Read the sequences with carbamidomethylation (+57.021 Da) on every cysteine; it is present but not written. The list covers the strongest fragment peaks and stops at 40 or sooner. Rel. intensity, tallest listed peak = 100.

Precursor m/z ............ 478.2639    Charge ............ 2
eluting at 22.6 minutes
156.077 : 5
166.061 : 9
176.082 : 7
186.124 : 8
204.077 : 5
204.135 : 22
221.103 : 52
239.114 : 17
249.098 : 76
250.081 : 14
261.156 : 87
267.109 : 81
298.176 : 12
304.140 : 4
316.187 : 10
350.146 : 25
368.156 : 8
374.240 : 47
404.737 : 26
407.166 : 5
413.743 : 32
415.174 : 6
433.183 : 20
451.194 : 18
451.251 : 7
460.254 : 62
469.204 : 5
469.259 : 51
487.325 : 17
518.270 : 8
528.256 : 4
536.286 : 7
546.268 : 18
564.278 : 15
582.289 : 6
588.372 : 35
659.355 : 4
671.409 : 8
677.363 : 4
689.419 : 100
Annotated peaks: y2 (204.135), y3 (261.156), y4 (374.240), y5 (487.325), y6 (588.372), y7 (689.419), y8^2 (413.743), b2 (267.109), b3 (368.156), b4 (469.204), b5 (582.289), y2-H2O (186.124), y7-H2O (671.409), y8-H2O^2 (404.737), b2-H2O (249.098), b3-H2O (350.146), b4-H2O (451.194), b5-H2O (564.278), b6-H2O (677.363), a2 (239.114), precursor-H2O^2 (469.259), internal TTI-H2O (298.176), internal TTI (316.187)
Shortlist: {"EHTTIIGGK": "99%"}
PTMs: none
Elemental formula: C41H70N12O14
Theoretical neutral mass: 954.5134 Da
Precursor mass error: -0.2 ppm

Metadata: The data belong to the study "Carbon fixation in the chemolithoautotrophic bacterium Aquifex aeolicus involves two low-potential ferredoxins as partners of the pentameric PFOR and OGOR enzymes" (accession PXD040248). Organism of origin: Aquifex aeolicus. Conditions of this sample: strain: VF5; material: cells; medium: SME mineral medium with thiosulfate under H2/CO2; time: late exponential phase; extract: total protein extract (5% SDS), S-Trap digestion. Enzymatic digestion was performed using trypsin. MS/MS on Q Exactive, fragmentation by HCD.